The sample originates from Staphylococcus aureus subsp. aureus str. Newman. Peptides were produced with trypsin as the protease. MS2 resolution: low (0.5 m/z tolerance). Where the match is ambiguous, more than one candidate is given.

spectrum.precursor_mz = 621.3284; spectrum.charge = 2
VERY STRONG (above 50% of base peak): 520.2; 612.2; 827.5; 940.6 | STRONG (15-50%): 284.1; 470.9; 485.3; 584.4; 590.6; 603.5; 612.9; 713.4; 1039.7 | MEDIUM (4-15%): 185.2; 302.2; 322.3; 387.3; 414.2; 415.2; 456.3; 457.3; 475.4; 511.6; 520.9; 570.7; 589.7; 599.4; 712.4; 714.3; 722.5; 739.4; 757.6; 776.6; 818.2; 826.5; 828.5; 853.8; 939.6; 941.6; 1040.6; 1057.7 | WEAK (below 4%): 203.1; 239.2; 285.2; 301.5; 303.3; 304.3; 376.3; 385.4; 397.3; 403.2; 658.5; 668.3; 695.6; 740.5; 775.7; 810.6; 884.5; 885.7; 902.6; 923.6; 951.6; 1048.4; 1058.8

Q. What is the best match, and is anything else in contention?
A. TTVINEVYHR[+10.0083]
Match probability: 0.99
Other possibilities: none found

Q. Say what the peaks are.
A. 203.1: b2, 302.2: b3, 322.3: y2, 387.3: a4, 397.3: b4-H2O, 470.9: y7 2+, 485.3: y3, 520.2: y8 2+, 570.7: y9 2+, 584.4: y4, 612.2: p-H2O 2+, 658.5: b6, 713.4: y5, 714.3: y5 13C, 739.4: b7-H2O, 757.6: b7, 810.6: y6-NH3, 827.5: y6, 828.5: y6 13C, 902.6: b8-H2O, 923.6: y7-NH3, 940.6: y7, 941.6: y7 13C, 1039.7: y8, 1057.7: b9, 1058.8: b9 13C

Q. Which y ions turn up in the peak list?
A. y2, y3, y4, y5, y6, y7, y8 and y9.

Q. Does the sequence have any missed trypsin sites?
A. None present.

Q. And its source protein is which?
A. Thymidylate kinase (tmk, P65248), residues 16 to 25.

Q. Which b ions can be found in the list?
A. b2, b3, b6, b7 and b9.